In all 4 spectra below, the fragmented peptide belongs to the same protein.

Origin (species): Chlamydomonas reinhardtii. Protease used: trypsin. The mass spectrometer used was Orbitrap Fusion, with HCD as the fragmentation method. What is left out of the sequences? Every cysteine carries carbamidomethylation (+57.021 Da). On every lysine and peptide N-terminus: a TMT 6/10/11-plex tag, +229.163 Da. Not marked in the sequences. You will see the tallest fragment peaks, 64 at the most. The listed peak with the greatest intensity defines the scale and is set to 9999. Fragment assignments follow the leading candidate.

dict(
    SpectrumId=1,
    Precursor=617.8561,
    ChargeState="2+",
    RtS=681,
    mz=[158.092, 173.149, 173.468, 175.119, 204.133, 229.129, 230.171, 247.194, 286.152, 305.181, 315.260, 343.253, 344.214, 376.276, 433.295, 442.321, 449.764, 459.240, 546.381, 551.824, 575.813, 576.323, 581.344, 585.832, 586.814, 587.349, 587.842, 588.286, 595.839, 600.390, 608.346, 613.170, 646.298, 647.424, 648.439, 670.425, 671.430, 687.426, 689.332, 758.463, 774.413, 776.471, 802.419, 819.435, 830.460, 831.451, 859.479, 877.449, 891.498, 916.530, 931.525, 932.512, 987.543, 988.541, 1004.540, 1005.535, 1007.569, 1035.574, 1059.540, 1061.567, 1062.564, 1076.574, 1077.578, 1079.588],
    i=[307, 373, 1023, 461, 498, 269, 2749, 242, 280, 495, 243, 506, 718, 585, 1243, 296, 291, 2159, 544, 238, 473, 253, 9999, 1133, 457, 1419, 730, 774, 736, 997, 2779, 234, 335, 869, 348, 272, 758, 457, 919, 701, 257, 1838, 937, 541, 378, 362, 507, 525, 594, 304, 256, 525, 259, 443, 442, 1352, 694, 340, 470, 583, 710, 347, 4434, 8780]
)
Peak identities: 376.28 = y1, 433.30 = y2, 546.38 = y3, 647.42 = y4, 776.47 = y5, 891.50 = y6, 344.21 = b1, 459.24 = b2, 588.29 = b3, 689.33 = b4, 802.42 = b5, 758.46 = y5-H2O, 230.17 = intact tag
Suggested sequence: NDETLGK
Est. probability: 0.99
Also possible: none found

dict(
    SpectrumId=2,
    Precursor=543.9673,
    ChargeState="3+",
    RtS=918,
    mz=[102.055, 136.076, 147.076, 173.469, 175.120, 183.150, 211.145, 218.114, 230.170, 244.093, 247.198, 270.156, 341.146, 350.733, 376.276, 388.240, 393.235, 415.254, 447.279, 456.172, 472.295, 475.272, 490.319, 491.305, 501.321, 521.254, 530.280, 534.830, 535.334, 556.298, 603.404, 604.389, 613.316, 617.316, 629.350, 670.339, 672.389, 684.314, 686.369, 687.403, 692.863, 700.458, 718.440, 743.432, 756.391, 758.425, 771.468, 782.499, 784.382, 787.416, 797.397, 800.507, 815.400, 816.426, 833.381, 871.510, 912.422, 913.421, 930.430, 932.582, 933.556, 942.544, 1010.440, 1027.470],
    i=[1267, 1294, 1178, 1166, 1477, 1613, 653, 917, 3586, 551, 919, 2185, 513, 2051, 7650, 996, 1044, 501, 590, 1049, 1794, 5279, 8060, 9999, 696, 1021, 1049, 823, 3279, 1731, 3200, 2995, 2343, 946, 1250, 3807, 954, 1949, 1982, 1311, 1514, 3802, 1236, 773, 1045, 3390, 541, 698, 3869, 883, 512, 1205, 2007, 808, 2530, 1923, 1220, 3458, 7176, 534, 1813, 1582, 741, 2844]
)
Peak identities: 376.28 = y1, 490.32 = y2, 603.40 = y3, 700.46 = y4, 350.73 = y4^2, 388.24 = b2, 475.27 = b3, 629.35 = b5, 686.37 = b6, 930.43 = b8, 613.32 = y10-NH3^2, 797.40 = b7-H2O, 912.42 = b8-H2O, 447.28 = a3, 244.09 = GGE internal, 341.15 = PGGE internal, 456.17 = PGGED internal, 102.06 = imm. E, 230.17 = intact tag
Suggested sequence: SASPGGEDPLNK
Est. probability: 0.99
Also possible: none found

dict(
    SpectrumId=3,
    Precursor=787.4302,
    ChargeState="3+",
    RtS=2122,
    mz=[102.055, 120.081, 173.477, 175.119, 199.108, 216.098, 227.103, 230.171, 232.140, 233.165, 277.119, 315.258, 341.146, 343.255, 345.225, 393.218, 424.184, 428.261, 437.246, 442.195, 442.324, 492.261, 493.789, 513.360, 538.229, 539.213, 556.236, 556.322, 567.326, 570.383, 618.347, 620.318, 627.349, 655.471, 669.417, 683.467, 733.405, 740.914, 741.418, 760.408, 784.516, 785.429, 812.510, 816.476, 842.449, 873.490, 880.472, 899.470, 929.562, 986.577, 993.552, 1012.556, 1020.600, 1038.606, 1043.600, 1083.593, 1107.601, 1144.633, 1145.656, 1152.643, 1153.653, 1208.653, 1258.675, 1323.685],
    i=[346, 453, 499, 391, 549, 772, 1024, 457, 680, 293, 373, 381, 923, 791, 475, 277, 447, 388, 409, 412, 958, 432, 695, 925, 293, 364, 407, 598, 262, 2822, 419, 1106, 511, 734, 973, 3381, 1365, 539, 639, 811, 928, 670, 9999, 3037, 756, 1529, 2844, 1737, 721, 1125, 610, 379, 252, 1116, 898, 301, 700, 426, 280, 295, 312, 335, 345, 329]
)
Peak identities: 175.12 = y1, 232.14 = y2, 345.23 = y3, 492.26 = y4, 620.32 = y5, 733.41 = y6, 880.47 = y7, 993.55 = y8, 1107.60 = y9, 1208.65 = y10, 343.26 = b1, 442.32 = b2, 513.36 = b3, 570.38 = b4, 683.47 = b5, 812.51 = b6, 1038.61 = b8, 1152.64 = b9, 428.26 = y4-CH4SO, 556.32 = y5-CH4SO, 816.48 = y7-CH4SO, 929.56 = y8-CH4SO, 1043.60 = y9-CH4SO, 1020.60 = b8-H2O, 315.26 = a1, 655.47 = a5, 784.52 = a6, 199.11 = EP-CO internal, 216.10 = NT internal, 227.10 = EP internal, 341.15 = PEN internal, 442.20 = PENT internal, 556.24 = PENTN internal, 102.06 = imm. E, 120.08 = imm. F, 230.17 = intact tag, 1153.65 = b9 M+1
Suggested sequence: IVAGLEPENTNIFLQM[Oxidation]LGR
Est. probability: 0.99
Also possible: none found

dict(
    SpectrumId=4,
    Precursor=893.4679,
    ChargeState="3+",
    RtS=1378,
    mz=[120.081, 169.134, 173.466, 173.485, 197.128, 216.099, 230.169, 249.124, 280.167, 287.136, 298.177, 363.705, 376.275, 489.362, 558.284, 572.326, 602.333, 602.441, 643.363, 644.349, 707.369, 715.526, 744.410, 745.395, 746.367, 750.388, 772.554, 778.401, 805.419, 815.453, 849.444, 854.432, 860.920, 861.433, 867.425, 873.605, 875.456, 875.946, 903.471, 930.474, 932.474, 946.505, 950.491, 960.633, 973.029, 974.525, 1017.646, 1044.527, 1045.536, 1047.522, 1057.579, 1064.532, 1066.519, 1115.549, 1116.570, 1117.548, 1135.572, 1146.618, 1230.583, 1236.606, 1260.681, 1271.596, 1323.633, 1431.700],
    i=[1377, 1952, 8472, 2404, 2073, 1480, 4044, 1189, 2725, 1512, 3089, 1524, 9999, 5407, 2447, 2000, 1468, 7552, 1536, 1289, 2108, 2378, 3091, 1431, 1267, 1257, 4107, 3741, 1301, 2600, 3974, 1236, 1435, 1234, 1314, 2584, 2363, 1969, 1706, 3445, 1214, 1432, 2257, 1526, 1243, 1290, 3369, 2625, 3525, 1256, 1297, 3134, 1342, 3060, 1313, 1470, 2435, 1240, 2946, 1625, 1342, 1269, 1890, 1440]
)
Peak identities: 376.28 = y1, 489.36 = y2, 602.44 = y3, 715.53 = y4, 772.55 = y5, 873.61 = y6, 960.63 = y7, 1017.65 = y8, 932.47 = y16^2, 572.33 = b4, 643.36 = b5, 744.41 = b6, 815.45 = b7, 930.47 = b8, 1044.53 = b9, 1115.55 = b10, 1230.58 = b11, 1045.54 = y19-NH3^2, 230.17 = intact tag
Suggested sequence: AGVDATADNADTSDQGSTGIILK
Est. probability: 0.99
Also possible: none found

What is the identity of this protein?
TRAF3-interacting protein 1 (CHLRE_11g467739v5, A8JBY2).

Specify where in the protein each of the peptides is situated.
IVAGLEPENTNIFLQMLGR (97-115), SASPGGEDPLNK (241-252), AGVDATADNADTSDQGSTGIILK (362-384), NDETLGK (495-501).

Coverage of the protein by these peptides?
Coverage: 61 of 510 residues, 12%.